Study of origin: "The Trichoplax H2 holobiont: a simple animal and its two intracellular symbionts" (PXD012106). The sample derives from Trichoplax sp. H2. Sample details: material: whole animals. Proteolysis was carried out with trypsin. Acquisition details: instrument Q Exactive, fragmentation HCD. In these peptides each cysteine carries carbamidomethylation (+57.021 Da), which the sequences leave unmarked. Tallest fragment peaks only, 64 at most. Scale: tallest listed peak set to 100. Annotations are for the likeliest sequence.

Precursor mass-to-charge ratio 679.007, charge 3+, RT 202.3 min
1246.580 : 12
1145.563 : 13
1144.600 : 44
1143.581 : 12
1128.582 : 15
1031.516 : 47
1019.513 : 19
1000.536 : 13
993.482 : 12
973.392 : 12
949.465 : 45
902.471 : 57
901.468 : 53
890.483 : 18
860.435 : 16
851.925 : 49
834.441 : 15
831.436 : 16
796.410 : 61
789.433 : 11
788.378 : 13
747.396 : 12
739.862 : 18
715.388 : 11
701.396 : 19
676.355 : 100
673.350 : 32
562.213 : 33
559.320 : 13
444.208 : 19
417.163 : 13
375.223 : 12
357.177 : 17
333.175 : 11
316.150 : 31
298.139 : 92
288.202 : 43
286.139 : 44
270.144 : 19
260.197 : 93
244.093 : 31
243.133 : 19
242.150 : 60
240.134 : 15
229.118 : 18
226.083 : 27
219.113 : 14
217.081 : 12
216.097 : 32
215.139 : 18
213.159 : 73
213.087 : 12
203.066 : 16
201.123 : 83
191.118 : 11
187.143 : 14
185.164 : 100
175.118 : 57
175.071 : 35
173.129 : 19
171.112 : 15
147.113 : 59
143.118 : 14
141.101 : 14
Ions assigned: y1 (147.113); y2 (260.197); y3 (375.223); y6 (676.355); y7 (789.433); y8 (890.483); y13(2+) (739.862); y14(2+) (796.410); y15(2+) (860.435); b2 (203.066); b3 (316.150); b4 (444.208); b11 (1246.580); y15-NH3(2+) (851.925); b3-H2O (298.139); a2 (175.071); SVDD internal (417.163)
ID: DSLQITDDKETISVDDIK (99%)
Mods: none
Molecular formula: C85H143N21O36
Monoisotopic mass: 2034.0005 Da
Explained intensity: 34%
Neutral mass: 2033.999 Da